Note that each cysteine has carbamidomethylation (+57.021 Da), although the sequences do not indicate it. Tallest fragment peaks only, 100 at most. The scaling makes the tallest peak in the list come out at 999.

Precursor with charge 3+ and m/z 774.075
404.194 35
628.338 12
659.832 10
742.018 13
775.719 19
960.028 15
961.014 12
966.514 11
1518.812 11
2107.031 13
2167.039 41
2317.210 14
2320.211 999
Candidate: MERPGPGIKPGEVVATSPLPCK, probability 0.60
Peak labels:
  404.194 y3+
  966.514 b9+
  1518.812 b15+
  2320.211 precursor+

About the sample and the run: Sample origin: Mus musculus. Sample conditions: material: sperm from caudal epididymis; time: 8 weeks old; multiplexed genotypes: Tmem232 knockout and wild type. Cleavage enzyme: trypsin. Data acquired on timsTOF Pro. Processing: isotope clusters collapsed and converted to charge 1; other peaks left as measured.